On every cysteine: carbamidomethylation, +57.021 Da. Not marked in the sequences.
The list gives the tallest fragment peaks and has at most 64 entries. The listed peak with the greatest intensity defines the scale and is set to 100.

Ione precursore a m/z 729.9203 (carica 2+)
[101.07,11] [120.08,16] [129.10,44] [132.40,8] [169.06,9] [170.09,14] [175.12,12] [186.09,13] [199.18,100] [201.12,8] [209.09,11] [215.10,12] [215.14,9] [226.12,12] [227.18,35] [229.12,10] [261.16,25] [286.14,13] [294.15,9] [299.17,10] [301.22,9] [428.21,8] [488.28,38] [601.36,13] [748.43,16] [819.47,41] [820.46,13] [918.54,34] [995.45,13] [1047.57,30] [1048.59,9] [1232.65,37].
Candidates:
1. ILGQEVAFININK	99%
Molecular formula: C67H111N17O19
Monoisotopic mass: 1457.8242 Da
Mass error: +1.3 ppm
Intensity explained: 74%
Backbone bonds with an ion: 8 of 12
Measured neutral mass: 1457.826 Da
Order not shown by the fragments: G3-Q4, N10-I11, N12-K13
What each peak is: 261.16: y2, 488.28: y4, 601.36: y5, 748.43: y6, 819.47: y7, 918.54: y8, 1047.57: y9, 1232.65: y11, 227.18: b2, 129.10: y1-H2O, 199.18: a2, 186.09: internal GQ, 201.12: internal EV-CO, 229.12: internal EV, 101.07: Q immonium, 120.08: F immonium

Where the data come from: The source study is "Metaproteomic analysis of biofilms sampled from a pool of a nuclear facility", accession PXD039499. Biofilms were scraped from the walls of a nuclear facility storage pool at four locations. Each sample was analysed once by metaproteomics to identify taxa and compare the functions of the two main genera. Sample details: organism: biofilm bacterial community (Sphingomonas, Caulobacter, Acidovorax); material: biofilm scraped from pool wall; setting: storage pool for radioactive materials in a nuclear facility. Digestion enzyme: trypsin. Data acquired on Q Exactive HF.